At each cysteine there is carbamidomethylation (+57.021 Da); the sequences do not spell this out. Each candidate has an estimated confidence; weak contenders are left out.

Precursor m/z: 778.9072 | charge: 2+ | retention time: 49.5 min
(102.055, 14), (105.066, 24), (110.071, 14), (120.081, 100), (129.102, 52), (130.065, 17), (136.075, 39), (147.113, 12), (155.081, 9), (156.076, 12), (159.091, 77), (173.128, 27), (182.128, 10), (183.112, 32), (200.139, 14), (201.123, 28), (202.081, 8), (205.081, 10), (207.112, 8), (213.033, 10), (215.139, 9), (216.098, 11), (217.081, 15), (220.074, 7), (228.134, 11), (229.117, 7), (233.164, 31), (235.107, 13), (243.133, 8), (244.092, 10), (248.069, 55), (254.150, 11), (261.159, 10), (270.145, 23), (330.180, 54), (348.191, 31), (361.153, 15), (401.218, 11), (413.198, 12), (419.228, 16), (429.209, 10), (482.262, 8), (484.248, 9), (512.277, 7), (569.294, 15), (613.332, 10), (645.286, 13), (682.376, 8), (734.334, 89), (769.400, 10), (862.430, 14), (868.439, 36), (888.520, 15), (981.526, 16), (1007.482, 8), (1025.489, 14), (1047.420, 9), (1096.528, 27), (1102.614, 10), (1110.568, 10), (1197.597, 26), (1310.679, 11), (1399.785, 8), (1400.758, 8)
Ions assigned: 205.081 y2+ | 734.334 y7+ | 862.430 y8+ | 1025.489 y9+ | 1096.528 y10+ | 201.123 b2+ | 348.191 b3+ | 1007.482 y9-H2O+ | 183.112 b2-H2O+ | 330.180 b3-H2O+ | 173.128 a2+ | 419.228 int SFIA | 429.209 int PPSF | 645.286 int PPSFTD | 120.081 imm F | 136.075 imm Y
Leading candidate: ISFIAYKPPSFTDA 99%
Modified residues: none | Elemental formula: C75H109N15O21 | Calculated mass: 1555.7922 Da | Error: +4.9 ppm | Explained intensity: 40% | Bonds covered: 7 of 13 | Measured neutral mass: 1555.800 Da | Cleavage: one end was not made by the enzyme | Order not shown by the fragments: I1-S2, P8-T12, D13-A14

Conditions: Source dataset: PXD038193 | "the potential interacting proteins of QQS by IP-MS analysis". Species of origin: Arabidopsis thaliana. Recorded for this sample: material: anthers; time: flower stage 12-15; genotype: QQS overexpression (35S:QQS-Flag); extract: anti-FLAG immunoprecipitation. Protein cleavage by trypsin. The fragmentation method was HCD, and the measurements were made on LTQ.